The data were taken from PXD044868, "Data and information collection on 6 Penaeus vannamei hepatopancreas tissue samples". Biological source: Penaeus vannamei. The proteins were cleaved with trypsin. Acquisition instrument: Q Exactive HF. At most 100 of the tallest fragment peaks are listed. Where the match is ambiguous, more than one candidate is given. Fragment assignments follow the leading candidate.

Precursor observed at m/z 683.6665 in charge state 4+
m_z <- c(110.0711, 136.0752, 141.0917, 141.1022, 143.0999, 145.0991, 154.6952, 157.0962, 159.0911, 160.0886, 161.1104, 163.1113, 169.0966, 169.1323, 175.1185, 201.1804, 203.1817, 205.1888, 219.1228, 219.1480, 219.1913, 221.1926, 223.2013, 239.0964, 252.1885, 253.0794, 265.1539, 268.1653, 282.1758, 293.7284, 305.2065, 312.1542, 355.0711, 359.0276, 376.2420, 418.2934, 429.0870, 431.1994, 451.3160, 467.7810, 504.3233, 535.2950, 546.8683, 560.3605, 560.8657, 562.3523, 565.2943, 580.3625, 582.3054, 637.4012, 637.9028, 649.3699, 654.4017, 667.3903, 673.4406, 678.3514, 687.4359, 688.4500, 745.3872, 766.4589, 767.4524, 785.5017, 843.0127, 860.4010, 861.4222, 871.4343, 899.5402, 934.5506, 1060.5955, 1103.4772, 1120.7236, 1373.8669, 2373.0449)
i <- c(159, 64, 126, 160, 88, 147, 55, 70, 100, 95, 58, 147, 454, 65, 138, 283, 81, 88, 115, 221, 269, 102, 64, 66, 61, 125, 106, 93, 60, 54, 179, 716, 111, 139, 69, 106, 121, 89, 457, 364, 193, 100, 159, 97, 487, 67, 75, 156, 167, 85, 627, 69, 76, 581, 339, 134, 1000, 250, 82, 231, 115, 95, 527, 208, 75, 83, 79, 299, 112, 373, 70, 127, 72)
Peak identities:
ion	m/z
y(1)	451.3160
y(2)	580.3625
y(3)	667.3903
y(4)	766.4589
y(6)	934.5506
y(6)++	467.7810
b(4)++	504.3233
b(5)	1120.7236
b(5)++	560.8657
b(7)++	637.9028
b(8)	1373.8669
b(8)++	687.4359
b(10)++	785.5017
b(11)++	843.0127
y(2)-H2O	562.3523
int PA-CO	141.1022
int GV	157.0962
int PA	169.0966
int LPG	268.1653
int PVD	312.1542
int PGVPVD	565.2943
Proposed peptide: [iTRAQ8plex]-K[iTRAQ8plex]GVNLPGVPVDLPAVSEK[iTRAQ8plex]
Estimated probability: 99%
Also possible: none found
Modifications: an iTRAQ 8-plex tag on the N-terminus, an iTRAQ 8-plex tag on K1 and an iTRAQ 8-plex tag on K18
Chemical formula: C103[13C]21H211N30[15N]3O34
Error: -1.6 ppm
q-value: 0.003
Measured neutral mass: 2730.637 Da